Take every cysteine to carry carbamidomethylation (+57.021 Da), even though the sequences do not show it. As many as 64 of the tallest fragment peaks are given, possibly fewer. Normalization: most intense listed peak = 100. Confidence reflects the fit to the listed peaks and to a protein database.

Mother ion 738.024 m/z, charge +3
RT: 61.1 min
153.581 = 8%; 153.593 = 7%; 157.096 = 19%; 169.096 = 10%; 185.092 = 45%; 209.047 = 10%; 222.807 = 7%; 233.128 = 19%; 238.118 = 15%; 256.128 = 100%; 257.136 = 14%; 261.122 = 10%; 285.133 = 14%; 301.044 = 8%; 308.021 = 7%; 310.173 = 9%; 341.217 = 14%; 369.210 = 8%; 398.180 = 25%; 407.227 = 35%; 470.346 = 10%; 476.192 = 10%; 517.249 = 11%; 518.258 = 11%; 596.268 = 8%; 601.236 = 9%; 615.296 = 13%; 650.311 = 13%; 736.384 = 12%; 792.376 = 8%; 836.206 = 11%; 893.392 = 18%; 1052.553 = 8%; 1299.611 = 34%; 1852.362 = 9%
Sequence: SPALPYHFPEAHESLEPYK
Estimated probability: 90%
Close rivals: none found
Modifications: none; Share of listed intensity explained: 73%; Bonds covered: 8 of 18; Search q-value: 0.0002
Interpreted peaks:
153.581 = 8% ?; 153.593 = 7% ?; 157.096 = 19% a2; 169.096 = 10% int(PA); 185.092 = 45% b2; 209.047 = 10% ?; 222.807 = 7% ?; 233.128 = 19% int(PY-CO); 238.118 = 15% b3-H2O; 256.128 = 100% b3; 257.136 = 14% int(HF-CO); 261.122 = 10% int(PY); 285.133 = 14% int(HF); 301.044 = 8% ?; 308.021 = 7% ?; 310.173 = 9% y2; 341.217 = 14% a4; 369.210 = 8% b4; 398.180 = 25% int(PYH); 407.227 = 35% y3; 470.346 = 10% ?; 476.192 = 10% ?; 517.249 = 11% ?; 518.258 = 11% y4-H2O; 596.268 = 8% ?; 601.236 = 9% ?; 615.296 = 13% ?; 650.311 = 13% y11(2+); 736.384 = 12% y6; 792.376 = 8% y13(2+); 836.206 = 11% ?; 893.392 = 18% ?; 1052.553 = 8% ?; 1299.611 = 34% y11; 1852.362 = 9% ?

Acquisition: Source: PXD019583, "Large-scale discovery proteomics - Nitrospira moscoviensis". The sample was prepared from Nitrospira moscoviensis. The sample: run type: fraction series; strain: M-1; genome: NZ_CP011801.1; material: cells; medium: NOB mineral salts medium with nitrite; setting: membrane bioreactor, steady state; extract: soluble protein fraction, high pH reversed-phase fractionated; fraction: high pH fraction 5. Proteins were cut into peptides with trypsin. Measurements were performed with Q Exactive as the instrument.